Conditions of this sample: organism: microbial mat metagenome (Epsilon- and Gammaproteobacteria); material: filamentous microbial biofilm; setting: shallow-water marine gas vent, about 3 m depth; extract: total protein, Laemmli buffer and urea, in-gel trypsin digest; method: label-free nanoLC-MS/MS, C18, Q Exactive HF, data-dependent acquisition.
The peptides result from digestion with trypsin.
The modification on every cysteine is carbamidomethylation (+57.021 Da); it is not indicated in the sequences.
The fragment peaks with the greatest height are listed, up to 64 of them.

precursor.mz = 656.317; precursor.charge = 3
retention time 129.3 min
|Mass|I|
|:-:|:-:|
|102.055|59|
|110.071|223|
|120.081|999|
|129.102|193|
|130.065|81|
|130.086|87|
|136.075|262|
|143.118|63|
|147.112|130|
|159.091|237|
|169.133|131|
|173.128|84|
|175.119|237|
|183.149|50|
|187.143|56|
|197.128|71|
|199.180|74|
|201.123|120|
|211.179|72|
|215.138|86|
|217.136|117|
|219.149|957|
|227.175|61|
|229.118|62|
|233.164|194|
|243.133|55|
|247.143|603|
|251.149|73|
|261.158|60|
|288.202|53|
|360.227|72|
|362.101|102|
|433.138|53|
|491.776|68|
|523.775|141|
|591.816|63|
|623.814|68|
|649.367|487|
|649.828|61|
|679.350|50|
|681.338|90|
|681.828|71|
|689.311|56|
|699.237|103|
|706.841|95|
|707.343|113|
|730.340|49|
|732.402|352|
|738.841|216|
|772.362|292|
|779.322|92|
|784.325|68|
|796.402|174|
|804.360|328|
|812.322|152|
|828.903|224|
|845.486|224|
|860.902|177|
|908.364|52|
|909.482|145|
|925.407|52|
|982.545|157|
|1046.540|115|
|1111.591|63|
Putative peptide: VFIMDDAEHLM(+15.99)PTYLR (near certain)
Modifications: oxidation on M11
Monoisotopic mass: 1965.9329 Da
Backbone bonds with an ion: 10 of 15
Observed mass: 1965.929 Da
Residues the ladder does not order: V1-F2, A7-E8, P12-Y14
Peak identities: 120.081 imm F | 219.149 a2 | 247.143 b2 | 649.367 y5 | 732.402 y6-CH4SO | 804.360 y13(2+) | 772.362 y13-CH4SO(2+) | 136.075 imm Y | 175.119 y1 | 845.486 y7-CH4SO | 828.903 y14-CH4SO(2+) | 110.071 imm H | 738.841 y12(2+) | 233.164 int. FI-CO | 860.902 y14(2+) | 796.402 y6 | 982.545 y8-CH4SO | 909.482 y7 | 523.775 y8(2+) | 1046.540 y8 | 707.343 y12-CH4SO(2+)+i | 362.101 int. MDD | 706.841 y12-CH4SO(2+) | 251.149 int. HL | 360.227 b3 | 491.776 y8-CH4SO(2+) | 623.814 y10(2+) | 1111.591 y9-CH4SO | 591.816 y10-CH4SO(2+) | 261.158 int. FI | 102.055 imm E | 433.138 int. MDDA | 288.202 y2